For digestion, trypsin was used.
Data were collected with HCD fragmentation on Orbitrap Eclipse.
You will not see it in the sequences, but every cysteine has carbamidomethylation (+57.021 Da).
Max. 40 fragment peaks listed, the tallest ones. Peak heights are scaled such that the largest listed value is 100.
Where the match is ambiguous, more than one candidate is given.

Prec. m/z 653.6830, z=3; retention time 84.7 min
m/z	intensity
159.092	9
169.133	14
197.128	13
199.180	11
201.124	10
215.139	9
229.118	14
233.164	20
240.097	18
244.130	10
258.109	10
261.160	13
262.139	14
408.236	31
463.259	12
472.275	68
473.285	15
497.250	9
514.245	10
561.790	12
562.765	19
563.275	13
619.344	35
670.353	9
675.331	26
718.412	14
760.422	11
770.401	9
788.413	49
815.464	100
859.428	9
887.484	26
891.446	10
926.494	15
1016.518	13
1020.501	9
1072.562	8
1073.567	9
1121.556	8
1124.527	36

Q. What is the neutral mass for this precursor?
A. 1958.027 Da [(m/z − 1.00728) × 3].

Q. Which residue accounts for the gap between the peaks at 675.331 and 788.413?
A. Gap: 113.082 | Match: leucine or isoleucine (L/I) | Residue mass: 113.084

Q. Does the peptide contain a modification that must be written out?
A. No, none to report.

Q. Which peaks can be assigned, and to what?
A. 815.464 [y7] | 472.275 [y4] | 788.413 [b8] | 619.344 [y5] | 408.236 [y7^2+] | 887.484 [b9] | 675.331 [b7] | 240.097 [internal-EQ-18] | 926.494 [y8-17] | 718.412 [y6] | 229.118 [internal-VE] | 169.133 [internal-PV-28] | 262.139 [y2] | 1016.518 [b10] | 197.128 [internal-PV] | 463.259 [y8-18^2+] | 760.422 [a8] | 201.124 [internal-IS] | 514.245 [b5-17] | 258.109 [internal-EQ] | 244.130 [b2] | 770.401 [b8-18] | 1073.567 [y9 M+1] | 1072.562 [y9]

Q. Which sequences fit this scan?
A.
1. DKISSSGIVEQPVFPIDK [very strong]

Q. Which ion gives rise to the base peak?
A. What appears at m/z 815.464 is y7, namely the last 7 residues (PVFPIDK), charge 1+.

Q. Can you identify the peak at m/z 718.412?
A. m/z 718.412 is assigned as y6, that is, the last 6 residues (VFPIDK), charge 1+.

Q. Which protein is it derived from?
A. Protein O-mannosyl-transferase TMTC3 (Tmtc3, A0A9J7F5M0), residues 825 to 842; it is shared, with other genes numbering 2.